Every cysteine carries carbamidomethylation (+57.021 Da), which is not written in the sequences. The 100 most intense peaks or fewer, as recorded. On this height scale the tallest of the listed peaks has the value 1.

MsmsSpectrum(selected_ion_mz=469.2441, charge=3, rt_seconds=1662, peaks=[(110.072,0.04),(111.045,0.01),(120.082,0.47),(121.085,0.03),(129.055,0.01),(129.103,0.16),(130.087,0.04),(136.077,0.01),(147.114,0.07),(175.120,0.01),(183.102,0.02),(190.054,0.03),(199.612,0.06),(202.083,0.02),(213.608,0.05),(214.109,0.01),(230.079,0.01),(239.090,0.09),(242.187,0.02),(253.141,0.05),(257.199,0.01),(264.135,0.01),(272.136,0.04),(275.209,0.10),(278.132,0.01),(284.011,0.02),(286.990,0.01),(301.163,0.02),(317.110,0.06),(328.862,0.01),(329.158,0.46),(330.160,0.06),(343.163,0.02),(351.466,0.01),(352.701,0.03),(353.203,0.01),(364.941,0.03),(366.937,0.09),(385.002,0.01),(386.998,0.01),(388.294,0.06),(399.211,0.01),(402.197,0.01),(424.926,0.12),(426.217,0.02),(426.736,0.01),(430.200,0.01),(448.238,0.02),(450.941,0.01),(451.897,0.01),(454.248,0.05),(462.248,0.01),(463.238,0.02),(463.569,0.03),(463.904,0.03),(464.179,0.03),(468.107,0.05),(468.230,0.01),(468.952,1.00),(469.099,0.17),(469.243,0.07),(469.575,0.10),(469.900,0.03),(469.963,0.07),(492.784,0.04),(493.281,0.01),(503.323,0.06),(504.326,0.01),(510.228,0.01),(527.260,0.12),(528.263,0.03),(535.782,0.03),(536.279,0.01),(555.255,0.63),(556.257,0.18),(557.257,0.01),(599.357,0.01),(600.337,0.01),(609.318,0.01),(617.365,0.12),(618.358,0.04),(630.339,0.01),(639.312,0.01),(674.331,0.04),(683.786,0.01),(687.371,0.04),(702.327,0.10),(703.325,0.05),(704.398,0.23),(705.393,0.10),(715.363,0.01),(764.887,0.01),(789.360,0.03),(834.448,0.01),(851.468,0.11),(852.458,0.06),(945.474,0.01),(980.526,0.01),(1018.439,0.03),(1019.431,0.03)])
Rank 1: RN(deam)GPEFSNDIKK - 0.99
Formula: C60H96N18O21
Theoretical neutral mass: 1404.6997 Da
Bonds covered: 10 of 11
Protein: Transducin-like enhancer protein 1 (TLE1, Q04724)
Protein positions: 215-226
Species: Homo sapiens
Measured neutral mass: 1404.710 Da
Order not fixed by the main ion series: R1-N2
Marked peaks: 147.11 [y1], 275.21 [y2], 388.29 [y3], 503.32 [y4], 617.37 [y5], 704.40 [y6], 352.70 [y6(2+)], 851.47 [y7], 980.53 [y8], 272.14 [b2], 329.16 [b3], 426.22 [b4], 213.61 [b4(2+)], 555.26 [b5], 278.13 [b5(2+)], 702.33 [b6], 789.36 [b7], 1018.44 [b9], 129.10 [y1-18], 130.09 [y1-17], 257.20 [y2-18], 599.36 [y5-18], 600.34 [y5-17], 687.37 [y6-17], 834.45 [y7-17], 301.16 [a3], 527.26 [a5], 674.33 [a6], 463.24 [p-18(3+)], 463.57 [p-17(3+)], 469.24 [p(3+)], 202.08 [int(SN)], 230.08 [int(ND)], 242.19 [int(IK)], 317.11 [int(SND)], 343.16 [int(NDI)], 464.18 [int(FSND)], 120.08 [imm F], 121.09 [imm F M+1], 214.11 [b4(2+) M+1], 330.16 [b3 M+1], 353.20 [y6(2+) M+1], 463.90 [p-17(3+) M+1], 469.58 [p(3+) M+1], 504.33 [y4 M+1], 528.26 [a5 M+1], 556.26 [b5 M+1], 557.26 [b5 M+2], 703.33 [b6 M+1]

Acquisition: The biological material was derived from Homo sapiens. Digestion: trypsin. The technique used to fragment the peptides was HCD.